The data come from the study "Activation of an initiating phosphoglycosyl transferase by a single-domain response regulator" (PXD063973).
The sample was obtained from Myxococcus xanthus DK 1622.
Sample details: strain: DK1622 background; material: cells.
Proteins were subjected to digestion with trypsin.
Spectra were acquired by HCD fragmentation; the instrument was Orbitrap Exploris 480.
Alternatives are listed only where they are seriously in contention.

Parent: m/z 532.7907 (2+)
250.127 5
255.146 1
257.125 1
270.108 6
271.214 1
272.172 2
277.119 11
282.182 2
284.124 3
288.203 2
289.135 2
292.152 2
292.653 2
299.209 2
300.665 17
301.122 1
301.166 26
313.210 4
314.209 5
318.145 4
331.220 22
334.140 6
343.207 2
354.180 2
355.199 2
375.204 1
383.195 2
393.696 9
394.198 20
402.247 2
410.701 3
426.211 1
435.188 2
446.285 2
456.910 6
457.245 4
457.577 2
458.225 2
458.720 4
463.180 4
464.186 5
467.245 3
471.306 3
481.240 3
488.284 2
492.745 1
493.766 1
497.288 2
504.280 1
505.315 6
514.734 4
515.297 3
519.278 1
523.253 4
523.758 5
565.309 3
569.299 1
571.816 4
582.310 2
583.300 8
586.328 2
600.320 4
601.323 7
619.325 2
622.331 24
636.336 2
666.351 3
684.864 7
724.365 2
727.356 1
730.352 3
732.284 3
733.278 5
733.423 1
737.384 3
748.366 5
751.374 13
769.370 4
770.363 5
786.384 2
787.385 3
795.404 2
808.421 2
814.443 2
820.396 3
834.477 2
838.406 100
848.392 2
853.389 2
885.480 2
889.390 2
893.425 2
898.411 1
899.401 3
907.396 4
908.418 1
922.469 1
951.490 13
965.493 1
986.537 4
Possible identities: {"LLSEGYNIR": "99%"}
PTMs: none
Chemical formula: C47H77N13O15
Precursor error: +0.6 ppm
Intensity explained: 33%
Bonds covered: 7 of 8
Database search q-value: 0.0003
From protein: oxoglutarate dehydrogenase (succinyl-transferring) (sucA, Q1CZK3)
Position in protein: 625-633
Observed mass: 1063.567 Da
Assigned peaks: y2 (288.203) | b3 (314.209) | y3 (402.247) | y7-H2O++ (410.701) | y8-H2O++ (467.245) | y4 (565.309) | y5 (622.331) | y6 (751.374) | y7-H2O (820.396) | y7 (838.406) | y8 (951.490)